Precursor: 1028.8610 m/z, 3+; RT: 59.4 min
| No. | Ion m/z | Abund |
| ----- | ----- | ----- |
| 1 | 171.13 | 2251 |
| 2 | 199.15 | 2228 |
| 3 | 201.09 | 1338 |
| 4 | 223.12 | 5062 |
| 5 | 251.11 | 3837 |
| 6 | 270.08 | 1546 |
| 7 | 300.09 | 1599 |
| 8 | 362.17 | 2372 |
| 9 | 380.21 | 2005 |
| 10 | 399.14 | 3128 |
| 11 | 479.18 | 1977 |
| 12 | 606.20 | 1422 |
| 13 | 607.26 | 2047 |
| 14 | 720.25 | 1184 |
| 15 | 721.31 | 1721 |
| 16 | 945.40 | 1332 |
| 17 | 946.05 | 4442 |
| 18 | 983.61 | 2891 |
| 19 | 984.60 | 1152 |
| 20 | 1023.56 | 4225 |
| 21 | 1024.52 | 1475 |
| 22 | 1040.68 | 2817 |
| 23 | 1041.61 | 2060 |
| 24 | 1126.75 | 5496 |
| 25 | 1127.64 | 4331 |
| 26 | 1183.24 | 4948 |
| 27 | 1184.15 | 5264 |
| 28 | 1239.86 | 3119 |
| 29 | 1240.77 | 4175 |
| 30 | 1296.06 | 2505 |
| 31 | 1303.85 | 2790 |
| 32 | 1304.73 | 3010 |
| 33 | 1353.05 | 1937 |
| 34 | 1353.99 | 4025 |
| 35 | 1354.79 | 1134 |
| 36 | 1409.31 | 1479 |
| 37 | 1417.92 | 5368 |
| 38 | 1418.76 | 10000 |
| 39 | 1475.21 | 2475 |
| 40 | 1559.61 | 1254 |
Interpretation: HIEVQILGDKYGNVVHLYERDCSIQR
Est. probability: 90%
Not ruled out: nothing close
PTMs: none
Calculated monoisotopic mass: 3083.5611 Da
Mass error: +0.0 ppm
Share of listed intensity explained: 41%
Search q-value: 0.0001
Source protein: Pyruvate carboxylase (LOC108715122, A0A1L8GCZ4)
Taxon: Xenopus laevis
Order not shown by the fragments: H1-I2, G8-D9, K10-R20, C22-R26
Peaks accounted for: 223.12 [a2] | 251.11 [b2] | 362.17 [b3-H2O] | 380.21 [b3] | 479.18 [b4] | 606.20 [y5] | 607.26 [b5] | 720.25 [b6] | 721.31 [y6] | 1040.68 [y17++] | 1126.75 [y19++] | 1183.24 [y20++] | 1239.86 [y21++] | 1303.85 [y22++] | 1353.05 [y23++] | 1417.92 [y24++]

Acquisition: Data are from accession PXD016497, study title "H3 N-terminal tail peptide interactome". In terms of species, the sample is from Xenopus laevis. Sample details: material: egg extract; extract: biotinylated H3.3 N-terminal tail peptide pull-down, streptavidin beads. Proteins were subjected to digestion with trypsin. MS instrument: Orbitrap Fusion | fragmentation: HCD. Fragment masses are of low resolution, good to about 0.5 m/z.